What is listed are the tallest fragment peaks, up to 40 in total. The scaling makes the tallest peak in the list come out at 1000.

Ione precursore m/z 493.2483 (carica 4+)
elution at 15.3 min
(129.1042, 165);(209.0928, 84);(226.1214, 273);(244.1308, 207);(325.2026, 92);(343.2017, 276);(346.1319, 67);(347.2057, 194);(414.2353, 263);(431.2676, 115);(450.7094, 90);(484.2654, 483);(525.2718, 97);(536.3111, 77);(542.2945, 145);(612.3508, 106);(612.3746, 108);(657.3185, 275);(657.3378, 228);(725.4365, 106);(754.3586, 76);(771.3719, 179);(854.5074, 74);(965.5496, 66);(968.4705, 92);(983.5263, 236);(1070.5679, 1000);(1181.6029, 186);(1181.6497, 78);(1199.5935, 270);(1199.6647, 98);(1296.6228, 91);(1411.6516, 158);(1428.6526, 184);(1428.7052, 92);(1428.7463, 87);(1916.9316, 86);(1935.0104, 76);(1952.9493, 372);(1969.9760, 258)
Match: DKVAQDNESEELKHTAR
Confidence: near certain, 98%
Mods: none | Calculated monoisotopic mass: 1968.9501 Da | Mass error: +7.1 ppm | Explained intensity: 74% | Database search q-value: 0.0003 | Neutral mass: 1968.964 Da
Marked peaks:
b2-H2O	226.1214
b2	244.1308
b3	343.2017
internal ESE	346.1319
y3	347.2057
b4	414.2353
b8++	450.7094
y4	484.2654
b5-NH3	525.2718
b5	542.2945
y5	612.3508
b6	657.3185
y6	725.4365
b7-NH3	754.3586
b7	771.3719
y7	854.5074
y8-H2O	965.5496
y8	983.5263
y9	1070.5679
y10-H2O	1181.6029
y10	1199.5935
y11-NH3	1296.6228
y12-NH3	1411.6516
y12	1428.6526
parent	1969.9760

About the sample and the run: The study covers Arabidopsis thaliana and Zea mays. Sucrose-gradient flotation centrifugation of membranes, optional free-flow electrophoresis fractionation, acetone precipitation, overnight trypsin digestion; nanoLC on C18 ChromXP trap and analytical columns (120 min) coupled to a TripleTOF 5600 plus. Protein digestion was performed with trypsin. Measured on TripleTOF 5600.